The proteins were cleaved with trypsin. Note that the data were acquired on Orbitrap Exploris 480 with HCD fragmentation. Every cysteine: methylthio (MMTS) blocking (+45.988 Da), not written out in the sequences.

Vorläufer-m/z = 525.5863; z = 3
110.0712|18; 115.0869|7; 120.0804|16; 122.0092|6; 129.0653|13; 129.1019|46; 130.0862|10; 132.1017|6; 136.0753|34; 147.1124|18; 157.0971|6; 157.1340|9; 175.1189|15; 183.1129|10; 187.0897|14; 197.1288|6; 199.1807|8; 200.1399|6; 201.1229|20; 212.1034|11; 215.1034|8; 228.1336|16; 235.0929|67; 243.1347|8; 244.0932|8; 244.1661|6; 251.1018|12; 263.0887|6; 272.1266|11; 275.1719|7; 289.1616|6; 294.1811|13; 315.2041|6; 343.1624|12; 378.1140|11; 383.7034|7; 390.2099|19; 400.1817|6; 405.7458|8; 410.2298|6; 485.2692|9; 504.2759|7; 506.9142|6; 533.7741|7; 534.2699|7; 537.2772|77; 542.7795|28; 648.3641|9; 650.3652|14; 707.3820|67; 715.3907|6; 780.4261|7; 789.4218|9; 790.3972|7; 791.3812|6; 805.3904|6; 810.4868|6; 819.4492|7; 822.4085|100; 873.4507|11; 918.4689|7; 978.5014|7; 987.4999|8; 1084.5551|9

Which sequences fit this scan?
1. CIDLPNGTGQHVFK (0.99)

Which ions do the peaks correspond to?
immonium H (110.0712); immonium F (120.0804); a1 (122.0092); y1-18 (129.1019); y1-17 (130.0862); y1 (147.1124); y3^2 (197.1288); a2 (235.0929); b2 (263.0887); y2 (294.1811); b3 (378.1140); y10-18^2 (533.7741); y10-17^2 (534.2699); y10^2 (542.7795); y6 (715.3907); y8 (873.4507); y9 (987.4999); y10 (1084.5551)
Another precursor seems to contribute: AGVDGIFTNR (2+, m/z 525.27): b2 (129.0653); y1 (175.1189); b3 (228.1336); y2 (289.1616); b4 (343.1624); y3 (390.2099); b5 (400.1817); y4 (537.2772); y5 (650.3652); y6 (707.3820); y7 (822.4085); y9 (978.5014)